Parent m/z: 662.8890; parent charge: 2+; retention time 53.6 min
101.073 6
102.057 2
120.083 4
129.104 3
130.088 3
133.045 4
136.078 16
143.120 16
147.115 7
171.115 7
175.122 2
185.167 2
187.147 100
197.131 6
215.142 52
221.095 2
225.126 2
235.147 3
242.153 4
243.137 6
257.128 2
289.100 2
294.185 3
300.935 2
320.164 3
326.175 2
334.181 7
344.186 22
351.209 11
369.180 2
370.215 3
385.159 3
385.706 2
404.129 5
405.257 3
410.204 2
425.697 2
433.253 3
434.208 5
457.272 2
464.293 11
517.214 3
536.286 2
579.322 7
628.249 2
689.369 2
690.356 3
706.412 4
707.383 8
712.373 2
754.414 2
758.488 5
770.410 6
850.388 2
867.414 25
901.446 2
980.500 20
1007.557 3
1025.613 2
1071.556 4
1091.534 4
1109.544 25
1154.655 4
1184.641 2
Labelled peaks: y1 +K 147.12 | y7 758.49 | y10 +N[Ammonia-loss]GI 1025.61 | y11 +E 1154.66 | b2 +GI 171.12 | y1-H2O 129.10 | y1-NH3 130.09 | a2 143.12 | immonium E 102.06
Possible identities:
- GIEN[Ammonia-loss]GIANSILIK (unlikely)

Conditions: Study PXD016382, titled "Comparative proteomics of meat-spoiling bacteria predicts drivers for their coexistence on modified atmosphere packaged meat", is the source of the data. Conditions of this sample: material: bacterial cells; medium: meat simulation medium; time: exponential growth phase. Cleavage enzyme: trypsin. Spectra from Q Exactive HF-X, fragmentation method HCD.